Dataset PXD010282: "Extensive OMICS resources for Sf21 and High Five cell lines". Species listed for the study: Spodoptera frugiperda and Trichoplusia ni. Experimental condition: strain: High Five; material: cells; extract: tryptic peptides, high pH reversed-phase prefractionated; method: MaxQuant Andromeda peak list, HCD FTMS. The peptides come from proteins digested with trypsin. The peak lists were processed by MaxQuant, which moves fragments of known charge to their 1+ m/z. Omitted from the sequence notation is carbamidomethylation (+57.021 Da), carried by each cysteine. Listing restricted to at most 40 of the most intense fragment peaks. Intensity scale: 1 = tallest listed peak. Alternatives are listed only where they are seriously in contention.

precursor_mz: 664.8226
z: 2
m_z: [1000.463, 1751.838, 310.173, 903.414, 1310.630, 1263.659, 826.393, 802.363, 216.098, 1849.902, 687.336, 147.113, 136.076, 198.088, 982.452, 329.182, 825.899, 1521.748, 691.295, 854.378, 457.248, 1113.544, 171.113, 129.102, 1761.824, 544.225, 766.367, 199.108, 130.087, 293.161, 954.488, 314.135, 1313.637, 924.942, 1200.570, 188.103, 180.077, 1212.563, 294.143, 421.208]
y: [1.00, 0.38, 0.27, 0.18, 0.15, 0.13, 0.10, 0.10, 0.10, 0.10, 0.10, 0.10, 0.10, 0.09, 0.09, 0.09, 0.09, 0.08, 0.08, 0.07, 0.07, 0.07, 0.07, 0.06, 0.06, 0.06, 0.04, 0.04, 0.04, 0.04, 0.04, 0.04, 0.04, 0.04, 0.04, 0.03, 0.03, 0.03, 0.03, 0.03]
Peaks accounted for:
147.113 y(1)
310.173 y(2)
457.248 y(3)
687.336 y(5)
802.363 y(6)
903.414 y(7)
1000.463 y(8)
1113.544 y(9)
1200.570 y(10)
216.098 b(2)
329.182 b(3)
129.102 y(1)-H2O
130.087 y(1)-NH3
982.452 y(8)-H2O
198.088 b(2)-H2O
188.103 a(2)
171.113 internal PT-CO
199.108 internal PT
314.135 internal PTD
544.225 internal PTDTE
691.295 internal PTDTEF
136.076 imm(Y)
First choice: QSLPTDTEFYK - 99%
Calculated monoisotopic mass: 1327.6296 Da; Error: +0.8 ppm; Explained intensity: 65%; Bond coverage: 9 of 10; Organism: Trichoplusia ni; Measured neutral mass: 1327.631 Da